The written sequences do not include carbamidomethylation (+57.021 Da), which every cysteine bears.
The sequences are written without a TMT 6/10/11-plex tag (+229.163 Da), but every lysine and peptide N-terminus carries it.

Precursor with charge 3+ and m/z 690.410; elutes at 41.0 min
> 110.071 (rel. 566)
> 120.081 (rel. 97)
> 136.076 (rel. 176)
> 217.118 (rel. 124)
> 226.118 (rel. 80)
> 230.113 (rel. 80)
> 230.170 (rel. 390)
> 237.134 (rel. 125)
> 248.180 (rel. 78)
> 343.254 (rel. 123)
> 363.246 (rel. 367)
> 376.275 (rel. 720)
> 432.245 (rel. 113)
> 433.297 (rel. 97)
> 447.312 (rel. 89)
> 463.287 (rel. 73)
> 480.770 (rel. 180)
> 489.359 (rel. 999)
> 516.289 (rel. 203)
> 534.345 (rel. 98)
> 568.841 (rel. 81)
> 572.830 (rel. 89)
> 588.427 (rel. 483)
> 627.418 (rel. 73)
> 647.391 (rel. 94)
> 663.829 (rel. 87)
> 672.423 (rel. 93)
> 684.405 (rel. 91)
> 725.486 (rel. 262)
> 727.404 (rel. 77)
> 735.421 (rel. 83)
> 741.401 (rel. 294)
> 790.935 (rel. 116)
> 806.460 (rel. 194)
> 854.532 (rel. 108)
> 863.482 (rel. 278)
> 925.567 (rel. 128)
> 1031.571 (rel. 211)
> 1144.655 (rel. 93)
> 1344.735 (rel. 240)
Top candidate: LQTYAGPALAEHVIK
Confidence in the match: firm
Other contenders: nothing close
Molecular formula: C90[13C]8H159N21[15N]2O25
Share of listed intensity explained: 79%
Protein match: C4-dicarboxylate ABC transporter (DQK91_17960, A0A6P1ZCY8)
Residues: 40-54
Marked peaks: 110.071 is H immonium | 136.076 is Y immonium | 226.118 is int AGP | 230.113 is int QT | 230.170 is cleaved tag | 237.134 is int HV | 343.254 is b1 | 363.246 is y4²⁺ | 376.275 is y1 | 463.287 is y6²⁺ | 489.359 is y2 | 588.427 is y3 | 684.405 is prec-H2O³⁺ | 725.486 is y4 | 735.421 is b4 | 741.401 is b12²⁺ | 790.935 is b13²⁺ | 806.460 is b5 | 854.532 is y5 | 863.482 is b6 | 925.567 is y6 | 1031.571 is b8 | 1144.655 is b9 | 1344.735 is b11

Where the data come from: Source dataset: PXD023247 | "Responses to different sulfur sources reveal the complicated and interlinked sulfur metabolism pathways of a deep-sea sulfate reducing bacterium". Sample origin: Oceanidesulfovibrio marinus. The sample: run type: fraction series; strain: CS1; material: cells. Cleavage enzyme: trypsin. Spectra were acquired by HCD fragmentation; the instrument was Q Exactive Plus.